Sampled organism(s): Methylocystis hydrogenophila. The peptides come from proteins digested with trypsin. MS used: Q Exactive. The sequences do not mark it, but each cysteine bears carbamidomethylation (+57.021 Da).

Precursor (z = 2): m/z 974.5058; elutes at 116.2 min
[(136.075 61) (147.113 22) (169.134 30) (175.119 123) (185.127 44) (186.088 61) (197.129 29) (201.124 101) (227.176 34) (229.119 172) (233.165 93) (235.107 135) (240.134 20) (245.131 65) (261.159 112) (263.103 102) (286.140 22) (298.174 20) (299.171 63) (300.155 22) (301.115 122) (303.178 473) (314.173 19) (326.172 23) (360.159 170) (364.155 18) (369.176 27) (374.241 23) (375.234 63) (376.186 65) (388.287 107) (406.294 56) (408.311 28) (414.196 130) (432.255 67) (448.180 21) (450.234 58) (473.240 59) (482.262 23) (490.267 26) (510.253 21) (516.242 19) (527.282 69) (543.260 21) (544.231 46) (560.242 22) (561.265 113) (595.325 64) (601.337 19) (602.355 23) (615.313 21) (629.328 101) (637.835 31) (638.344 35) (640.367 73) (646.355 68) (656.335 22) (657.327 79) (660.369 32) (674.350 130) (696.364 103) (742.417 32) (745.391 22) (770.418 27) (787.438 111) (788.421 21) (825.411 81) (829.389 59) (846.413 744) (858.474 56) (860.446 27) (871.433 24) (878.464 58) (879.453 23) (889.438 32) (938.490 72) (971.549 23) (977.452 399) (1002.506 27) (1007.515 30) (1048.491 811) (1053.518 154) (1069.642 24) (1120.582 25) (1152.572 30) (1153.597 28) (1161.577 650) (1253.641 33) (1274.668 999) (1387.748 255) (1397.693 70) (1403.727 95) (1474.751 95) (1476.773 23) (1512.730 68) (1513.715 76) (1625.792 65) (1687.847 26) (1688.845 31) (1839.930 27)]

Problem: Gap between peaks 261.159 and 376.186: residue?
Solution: The separation is 115.027, consistent with aspartate (D) at residue mass 115.027.

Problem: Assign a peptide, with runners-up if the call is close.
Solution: FLDGQLLIAMPSMLDQR
Reliability: 99%

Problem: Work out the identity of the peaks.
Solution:
mz,ion
175.119,y1
303.178,y2
846.413,y7
977.452,y8
1048.491,y9
1161.577,y10
1274.668,y11
637.835,y11++
1387.748,y12
1687.847,y15
261.159,b2
376.186,b3
561.265,b5
674.350,b6
787.438,b7
971.549,b9
829.389,y7-NH3
516.242,y9-NH3++
629.328,y11-NH3++
543.260,b5-H2O
656.335,b6-H2O
657.327,b6-NH3
770.418,b7-NH3
233.165,a2
646.355,a6
185.127,internal IA
186.088,internal GQ
201.124,internal LD-CO
227.176,internal LL
229.119,internal LD
245.131,internal ML
286.140,internal LDG
299.171,internal GQL
301.115,internal DGQ
360.159,internal MLD
414.196,internal LDGQ
1688.845,y15 iso1

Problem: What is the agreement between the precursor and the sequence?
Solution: Theoretical m/z 974.5052; mass error +0.6 ppm.

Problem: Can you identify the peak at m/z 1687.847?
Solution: Ion y15 is the peak at m/z 1687.847: the last 15 residues (DGQLLIAMPSMLDQR), charge 1+.

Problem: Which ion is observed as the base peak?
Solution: m/z 1274.668 is y11: the last 11 residues (LIAMPSMLDQR), charge 1+.

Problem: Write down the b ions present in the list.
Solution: b2, b3, b5, b6, b7 and b9.